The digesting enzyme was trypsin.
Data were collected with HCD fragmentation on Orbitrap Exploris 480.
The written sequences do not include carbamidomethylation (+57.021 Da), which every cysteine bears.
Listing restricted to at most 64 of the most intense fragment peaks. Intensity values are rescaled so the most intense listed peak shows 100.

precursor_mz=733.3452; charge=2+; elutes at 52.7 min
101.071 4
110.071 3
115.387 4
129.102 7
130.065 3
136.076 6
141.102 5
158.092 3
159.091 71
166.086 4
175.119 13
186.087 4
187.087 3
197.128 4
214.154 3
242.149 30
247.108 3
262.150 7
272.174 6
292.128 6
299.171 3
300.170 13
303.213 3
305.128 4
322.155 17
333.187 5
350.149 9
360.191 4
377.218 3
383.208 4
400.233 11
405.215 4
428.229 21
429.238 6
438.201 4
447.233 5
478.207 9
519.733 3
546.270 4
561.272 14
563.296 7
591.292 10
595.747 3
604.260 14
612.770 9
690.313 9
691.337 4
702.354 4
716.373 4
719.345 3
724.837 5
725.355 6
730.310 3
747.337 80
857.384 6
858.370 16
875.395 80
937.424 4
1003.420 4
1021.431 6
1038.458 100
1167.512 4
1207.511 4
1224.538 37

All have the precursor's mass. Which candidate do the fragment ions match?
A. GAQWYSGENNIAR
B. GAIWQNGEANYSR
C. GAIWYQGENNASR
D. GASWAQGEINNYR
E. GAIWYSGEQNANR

C. Number of matched b and y ions: 2 for A, 8 for B, 17 for C, 1 for D and 10 for E.

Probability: 0.99
Marked peaks: 1038.46 y9, 875.40 y8, 747.34 y7, 159.09 imm(W), 1224.54 y10, 242.15 b3, 428.23 b4, 322.16 int. WY-CO, 858.37 y8-NH3, 561.27 y5, 604.26 y10-NH3 2+, 300.17 int. IW, 175.12 y1, 400.23 a4, 591.29 b5, 478.21 int. WYQ, 690.31 y6, 350.15 int. WY, 612.77 y10 2+, 563.30 a5, 262.15 y2, 1021.43 y9-NH3, 272.17 int. IW-CO, 136.08 imm(Y), 857.38 y8-H2O, 292.13 int. YQ, 724.84 precursor-NH3 2+, 333.19 y3, 447.23 y4, 101.07 a2, 186.09 int. QG, 438.20 y8 2+, 1207.51 y10-NH3, 519.73 y9 2+, 214.15 a3, 719.35 b6, 158.09 y1-NH3, 730.31 y7-NH3